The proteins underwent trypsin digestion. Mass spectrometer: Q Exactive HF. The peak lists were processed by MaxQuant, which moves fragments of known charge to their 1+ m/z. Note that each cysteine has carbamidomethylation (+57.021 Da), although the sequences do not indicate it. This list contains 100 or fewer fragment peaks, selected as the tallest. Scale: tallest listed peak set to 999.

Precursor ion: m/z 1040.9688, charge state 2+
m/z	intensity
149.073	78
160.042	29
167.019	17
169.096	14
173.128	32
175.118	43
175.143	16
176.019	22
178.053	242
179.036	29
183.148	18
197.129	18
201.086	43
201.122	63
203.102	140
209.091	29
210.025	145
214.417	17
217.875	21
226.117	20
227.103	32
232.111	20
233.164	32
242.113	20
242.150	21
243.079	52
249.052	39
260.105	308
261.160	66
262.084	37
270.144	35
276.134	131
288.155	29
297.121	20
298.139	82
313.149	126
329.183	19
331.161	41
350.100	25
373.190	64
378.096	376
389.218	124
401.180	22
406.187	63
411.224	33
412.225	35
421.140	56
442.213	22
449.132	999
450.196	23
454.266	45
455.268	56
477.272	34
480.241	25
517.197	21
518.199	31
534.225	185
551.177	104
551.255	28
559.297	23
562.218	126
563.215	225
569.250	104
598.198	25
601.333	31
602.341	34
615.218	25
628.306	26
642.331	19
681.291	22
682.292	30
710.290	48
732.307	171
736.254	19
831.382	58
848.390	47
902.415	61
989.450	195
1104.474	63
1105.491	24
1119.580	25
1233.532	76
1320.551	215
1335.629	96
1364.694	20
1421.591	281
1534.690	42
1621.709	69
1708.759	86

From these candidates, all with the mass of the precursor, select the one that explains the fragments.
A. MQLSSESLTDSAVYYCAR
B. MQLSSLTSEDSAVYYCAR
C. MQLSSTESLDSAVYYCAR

The answer is B. Matched b and y ions stand at 13 for A, 16 for B and 13 for C.

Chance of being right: 0.99
Ions assigned:
- y1+, 175.118
- y3+, 406.187
- y4+, 569.250
- y5+, 732.307
- y6+, 831.382
- y7+, 902.415
- y8+, 989.450
- y9+, 1104.474
- y10+, 1233.532
- y11+, 1320.551
- y12+, 1421.591
- y13+, 1534.690
- y14+, 1621.709
- y15+, 1708.759
- b2+, 260.105
- b3+, 373.190
- b2-NH3+, 243.079
- b4-H2O+, 442.213
- b6-H2O+, 642.331
- a2+, 232.111
- int(LSS-H2O), 270.144
- int(LSS), 288.155
- int(QLS), 329.183